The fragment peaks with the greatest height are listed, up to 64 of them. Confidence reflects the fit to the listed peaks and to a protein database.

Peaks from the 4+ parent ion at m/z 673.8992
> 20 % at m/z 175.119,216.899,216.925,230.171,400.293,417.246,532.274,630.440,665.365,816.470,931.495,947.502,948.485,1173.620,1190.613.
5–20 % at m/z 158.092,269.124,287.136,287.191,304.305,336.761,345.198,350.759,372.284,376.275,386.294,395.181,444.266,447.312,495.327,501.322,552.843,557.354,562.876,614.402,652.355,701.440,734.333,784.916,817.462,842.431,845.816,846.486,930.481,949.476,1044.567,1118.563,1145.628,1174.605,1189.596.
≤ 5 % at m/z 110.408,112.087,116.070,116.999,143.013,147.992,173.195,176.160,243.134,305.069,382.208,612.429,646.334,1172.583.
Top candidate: [+229.1629]-K[+229.1629]LVPLDYGEDDK[+229.1629]NAAK[+229.1629]
Posterior probability: 99%
Explained intensity: 20%
Backbone bonds with an ion: 8 of 15
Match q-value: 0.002
Observed mass: 2691.568 Da
Order taken from the database: K1-L2, P4-L5, Y7-D10, K12-A14
What each peak is:
400.293	b3^2
947.502	y13^2
230.171	whole tag
1044.567	y15-H2O^2
501.322	y3-NH3
495.327	y5^2
350.759	b2^2
562.876	b6^2
376.275	y1
784.916	y10^2
447.312	y2
552.843	y6^2
842.431	y11^2

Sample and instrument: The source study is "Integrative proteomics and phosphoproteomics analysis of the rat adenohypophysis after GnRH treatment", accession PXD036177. Sample organism: Rattus norvegicus. Proteins were proteolysed with trypsin. Precursors were fragmented using HCD; instrument: Q Exactive HF.